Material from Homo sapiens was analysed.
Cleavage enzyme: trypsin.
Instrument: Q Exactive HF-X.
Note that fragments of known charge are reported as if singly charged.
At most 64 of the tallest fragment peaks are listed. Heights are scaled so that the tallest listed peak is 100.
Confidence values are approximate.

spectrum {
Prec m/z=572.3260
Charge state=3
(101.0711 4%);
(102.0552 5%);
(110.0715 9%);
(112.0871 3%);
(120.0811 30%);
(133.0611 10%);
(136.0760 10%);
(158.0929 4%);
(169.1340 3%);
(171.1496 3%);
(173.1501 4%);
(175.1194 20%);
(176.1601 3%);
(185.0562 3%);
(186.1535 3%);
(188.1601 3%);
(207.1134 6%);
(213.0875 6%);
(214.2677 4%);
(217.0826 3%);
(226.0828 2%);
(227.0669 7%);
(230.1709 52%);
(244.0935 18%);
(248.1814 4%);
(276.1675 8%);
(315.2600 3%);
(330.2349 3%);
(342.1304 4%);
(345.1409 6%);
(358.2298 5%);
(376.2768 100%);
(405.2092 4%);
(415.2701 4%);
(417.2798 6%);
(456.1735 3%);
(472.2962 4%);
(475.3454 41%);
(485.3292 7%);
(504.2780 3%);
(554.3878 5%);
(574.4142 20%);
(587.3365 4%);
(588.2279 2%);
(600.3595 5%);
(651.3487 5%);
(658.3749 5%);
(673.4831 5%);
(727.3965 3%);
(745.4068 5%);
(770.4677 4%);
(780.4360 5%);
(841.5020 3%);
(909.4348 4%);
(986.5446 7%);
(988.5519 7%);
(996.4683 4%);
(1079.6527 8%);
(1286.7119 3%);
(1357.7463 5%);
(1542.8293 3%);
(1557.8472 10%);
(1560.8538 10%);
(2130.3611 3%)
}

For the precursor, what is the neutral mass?
From (m/z − 1.00728) × 3 we get 1713.956 Da.

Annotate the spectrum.
y1 175.1194
y9 1286.7119
y10 1357.7463
b1 358.2298
b4 587.3365
b5 658.3749
b6 745.4068
y1-NH3 158.0929
b6-H2O 727.3965
a1 330.2349
immonium Q 101.0711
immonium R-NH3 112.0871
immonium F 120.0811
immonium Y 136.0760
whole tag 230.1709

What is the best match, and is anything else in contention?
(tmt)-QASAASYFQK(tmt)R
Assignment confidence: secure